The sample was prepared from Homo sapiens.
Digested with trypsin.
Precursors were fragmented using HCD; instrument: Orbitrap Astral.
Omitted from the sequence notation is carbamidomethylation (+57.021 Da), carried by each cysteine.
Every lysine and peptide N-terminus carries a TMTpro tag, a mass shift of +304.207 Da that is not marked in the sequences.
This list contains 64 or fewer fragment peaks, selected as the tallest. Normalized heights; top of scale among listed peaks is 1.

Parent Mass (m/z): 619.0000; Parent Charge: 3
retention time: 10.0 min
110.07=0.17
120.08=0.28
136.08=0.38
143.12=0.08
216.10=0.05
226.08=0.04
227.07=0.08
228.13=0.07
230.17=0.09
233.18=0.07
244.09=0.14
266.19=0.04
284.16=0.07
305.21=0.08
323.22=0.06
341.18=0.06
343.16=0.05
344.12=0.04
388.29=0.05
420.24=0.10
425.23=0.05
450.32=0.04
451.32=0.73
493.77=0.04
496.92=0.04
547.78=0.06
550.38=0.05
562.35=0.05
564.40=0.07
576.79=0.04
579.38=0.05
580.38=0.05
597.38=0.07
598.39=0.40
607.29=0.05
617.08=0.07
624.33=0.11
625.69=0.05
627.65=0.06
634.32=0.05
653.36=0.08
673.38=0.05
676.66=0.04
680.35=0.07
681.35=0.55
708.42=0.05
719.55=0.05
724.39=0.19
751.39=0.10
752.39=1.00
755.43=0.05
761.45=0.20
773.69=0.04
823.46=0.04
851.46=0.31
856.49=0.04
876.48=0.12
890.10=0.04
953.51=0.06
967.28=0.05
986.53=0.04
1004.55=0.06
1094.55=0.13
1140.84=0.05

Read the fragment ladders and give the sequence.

The precursor ion at m/z 619.0000 carries charge 3+, so its neutral mass is 1853.978 Da.

y ladder (C-terminus first), start = water + proton (19.018):
y1 451.32: +432.30 = K(+304.21)
y2 598.39: +147.07 = F
y3 761.45: +163.06 = Y
y4 876.48: +115.03 = D
y5 1004.55: +128.07 = Q
From the final y ion to the full peptide (MH+): 850.44 = a gap, left open

Reading from the N-terminal end, the b series starts at a proton (1.007):
b1 420.24: +419.23 = D with the terminal +304.21
b3 624.33: +204.09 = a gap that fits F + G (order open)
b4 681.35: +57.02 = G
b5 752.39: +71.04 = A
b6 851.46: +99.07 = V
b8 1094.55: +243.09 = a gap that fits D + Q, or E + N, or G + W (order open)
End of the b ladder to MH+ - H2O: 742.42 = a gap, left open

Result: D[204.09 Da]GAVQDYFK, incomplete where a mass is shown.

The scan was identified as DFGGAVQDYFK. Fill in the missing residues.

- FG: calculated 204.090, observed 204.09
Peptide mass: 1853.981 Da (calculated).

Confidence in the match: 0.99
Peak assignments: {"451.32": "y1 +K", "598.39": "y2 +F", "761.45": "y3 +Y", "876.48": "y4 +D", "1004.55": "y5 +Q", "420.24": "b1 +D", "624.33": "b3 +FG", "681.35": "b4 +G", "752.39": "b5 +A", "851.46": "b6 +V", "1094.55": "b8 +QD", "580.38": "y2-H2O", "986.53": "y5-H2O", "493.77": "y5-H2O++", "653.36": "a4", "724.39": "a5", "823.46": "a6", "216.10": "internal-QD-CO", "228.13": "internal-VQ", "244.09": "internal-QD", "343.16": "internal-VQD", "120.08": "imm F", "136.08": "imm Y", "305.21": "whole tag"}